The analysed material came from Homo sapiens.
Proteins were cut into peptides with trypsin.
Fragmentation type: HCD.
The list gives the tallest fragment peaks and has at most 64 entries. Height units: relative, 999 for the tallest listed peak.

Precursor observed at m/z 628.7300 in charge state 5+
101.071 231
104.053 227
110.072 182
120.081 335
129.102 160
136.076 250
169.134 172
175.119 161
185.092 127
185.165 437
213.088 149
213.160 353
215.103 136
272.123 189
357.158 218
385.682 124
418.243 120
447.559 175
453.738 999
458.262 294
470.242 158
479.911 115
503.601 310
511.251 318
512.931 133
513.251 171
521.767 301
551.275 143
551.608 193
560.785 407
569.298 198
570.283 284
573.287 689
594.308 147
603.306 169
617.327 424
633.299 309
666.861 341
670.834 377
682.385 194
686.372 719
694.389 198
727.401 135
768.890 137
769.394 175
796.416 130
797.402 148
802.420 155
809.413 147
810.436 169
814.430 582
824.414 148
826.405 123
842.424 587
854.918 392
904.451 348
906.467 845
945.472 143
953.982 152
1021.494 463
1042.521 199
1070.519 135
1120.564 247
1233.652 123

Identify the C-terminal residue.
Arginine, written R.

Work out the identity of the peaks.
y1+ +R at 175.119; y3+ +KD at 418.243; y5+ +YL at 694.389; y6+ +D at 809.413; y7+ +P at 906.467; y7++ at 453.738; y8+ +D at 1021.494; y8++ at 511.251; y9+ +V at 1120.564; y9++ at 560.785; y10+ +L at 1233.652; y10++ at 617.327; y11++ +V at 666.861; y14++ +DGV at 802.420; b5+ at 633.299; b6++ +H at 385.682; b11++ at 670.834; b11+++ at 447.559; b12+++ +P at 479.911; b13++ +V at 768.890; b13+++ at 512.931; b14++ +D at 826.405; b14+++ at 551.275; b15++ +G at 854.918; b15+++ at 570.283; b16++ +V at 904.451; b16+++ at 603.306; b17++ +V at 953.982; b17-NH3++ at 945.472; int(DP-CO) at 185.092; int(VL-CO) at 185.165; int(DP) at 213.088; int(VL) at 213.160; int(VD) at 215.103; int(VDG) at 272.123; imm H at 110.072; imm F at 120.081; imm Y at 136.076; b14+++ isotope at 551.608; b13++ isotope at 769.394

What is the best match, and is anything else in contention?
RDFVDHLDKVDPVDGVVLVDPDYLKDR
Confidence: very strong